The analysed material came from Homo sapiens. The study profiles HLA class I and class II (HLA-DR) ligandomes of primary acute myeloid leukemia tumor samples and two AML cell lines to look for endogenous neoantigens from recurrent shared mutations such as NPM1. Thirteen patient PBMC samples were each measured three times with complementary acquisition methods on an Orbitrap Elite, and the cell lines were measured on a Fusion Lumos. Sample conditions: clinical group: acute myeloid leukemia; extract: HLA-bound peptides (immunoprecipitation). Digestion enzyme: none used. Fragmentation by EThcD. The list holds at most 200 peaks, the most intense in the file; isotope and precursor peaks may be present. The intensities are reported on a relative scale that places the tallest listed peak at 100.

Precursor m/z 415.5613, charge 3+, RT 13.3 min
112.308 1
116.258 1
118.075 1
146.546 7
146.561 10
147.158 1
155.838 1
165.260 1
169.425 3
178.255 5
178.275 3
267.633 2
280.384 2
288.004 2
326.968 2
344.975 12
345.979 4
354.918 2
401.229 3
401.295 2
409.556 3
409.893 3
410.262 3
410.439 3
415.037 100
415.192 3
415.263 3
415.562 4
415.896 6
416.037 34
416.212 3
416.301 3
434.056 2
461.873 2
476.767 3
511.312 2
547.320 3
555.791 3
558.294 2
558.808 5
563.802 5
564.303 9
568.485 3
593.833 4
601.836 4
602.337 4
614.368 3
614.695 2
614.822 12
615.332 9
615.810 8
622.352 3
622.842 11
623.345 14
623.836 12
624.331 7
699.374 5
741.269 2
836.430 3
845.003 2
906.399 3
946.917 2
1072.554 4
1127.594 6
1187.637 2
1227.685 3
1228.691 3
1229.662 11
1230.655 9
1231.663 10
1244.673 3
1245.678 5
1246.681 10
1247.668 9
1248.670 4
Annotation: 547.320 -> z4, 836.430 -> z7, 1072.554 -> z9, 410.262 -> c3, 511.312 -> c4, 699.374 -> c6, 476.767 -> c8++, 558.294 -> c9++, 409.556 -> precursor-H2O+++, 409.893 -> precursor-NH3+++, 415.562 -> precursor+++, 622.842 -> precursor++, 1244.673 -> precursor, 415.896 -> precursor+++ isotope, 623.345 -> precursor++ isotope
Hits:
1. RVHTGMRPYK | 0.99
PTMs: none; Chemical formula: C54H89N19O13S; Calculated mass: 1243.6608 Da; Share of listed intensity explained: 15%; Backbone bonds with an ion: 6 of 9; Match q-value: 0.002; Source protein: Zinc finger protein 586 (ZNF586, Q9NXT0); Species: Homo sapiens; Residues whose order the peaks leave open: V2-H3, G5-M6, R7-P8